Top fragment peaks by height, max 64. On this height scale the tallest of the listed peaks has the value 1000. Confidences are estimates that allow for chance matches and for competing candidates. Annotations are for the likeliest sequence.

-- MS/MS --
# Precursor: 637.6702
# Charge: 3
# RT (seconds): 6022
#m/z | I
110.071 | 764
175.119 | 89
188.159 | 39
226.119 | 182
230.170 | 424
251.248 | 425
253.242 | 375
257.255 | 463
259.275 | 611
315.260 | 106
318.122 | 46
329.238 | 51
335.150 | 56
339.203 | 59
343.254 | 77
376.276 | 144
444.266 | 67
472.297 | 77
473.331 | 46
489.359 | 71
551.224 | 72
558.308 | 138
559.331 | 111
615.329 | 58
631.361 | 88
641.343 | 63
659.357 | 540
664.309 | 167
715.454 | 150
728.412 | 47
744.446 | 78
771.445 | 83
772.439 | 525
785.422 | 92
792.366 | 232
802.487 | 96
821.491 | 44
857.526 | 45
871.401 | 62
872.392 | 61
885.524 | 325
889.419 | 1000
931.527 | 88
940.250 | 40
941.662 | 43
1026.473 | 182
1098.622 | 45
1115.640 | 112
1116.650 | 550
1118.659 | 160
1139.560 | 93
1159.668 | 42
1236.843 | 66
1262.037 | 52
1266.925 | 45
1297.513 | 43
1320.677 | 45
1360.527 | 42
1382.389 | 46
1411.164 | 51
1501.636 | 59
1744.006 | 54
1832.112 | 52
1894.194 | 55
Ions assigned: 175.12 y1 +R, 335.15 y2 +C[Carbamidomethyl], 551.22 y4 +SE, 664.31 y5 +I, 792.37 y6 +Q, 889.42 y7 +P, 1026.47 y8 +H, 1139.56 y9 +L, 329.24 b1 +[TMT6plex]-V, 444.27 b2 +D, 558.31 b3 +N, 659.36 b4 +T, 772.44 b5 +I, 885.52 b6 +L, 318.12 y2-NH3, 871.40 y7-H2O, 872.39 y7-NH3, 641.34 b4-H2O, 631.36 a4, 744.45 a5, 857.53 a6, 226.12 internal PQ, 339.20 internal PQI, 110.07 imm. H, 230.17 cleaved tag
Suggested sequence: [TMT6plex]-VDNTILHPQISEC[Carbamidomethyl]R (confidence 0.99)
PTMs: a TMT 6/10/11-plex tag on the N-terminus and carbamidomethylation on C13
Molecular formula: C78[13C]4H136N23[15N]O26S
Calculated monoisotopic mass: 1909.9883 Da
Precursor error: +0.3 ppm
Matched intensity: 53%
Bond coverage: 12 of 13
Taxon: Mytilus galloprovincialis
Precursor neutral mass: 1909.989 Da
Order not shown by the fragments: S11-E12

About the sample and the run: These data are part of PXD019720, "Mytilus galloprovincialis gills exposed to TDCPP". The sample was taken from Mytilus galloprovincialis. Enzyme: trypsin. The experiment used LTQ Orbitrap Elite as its mass spectrometer.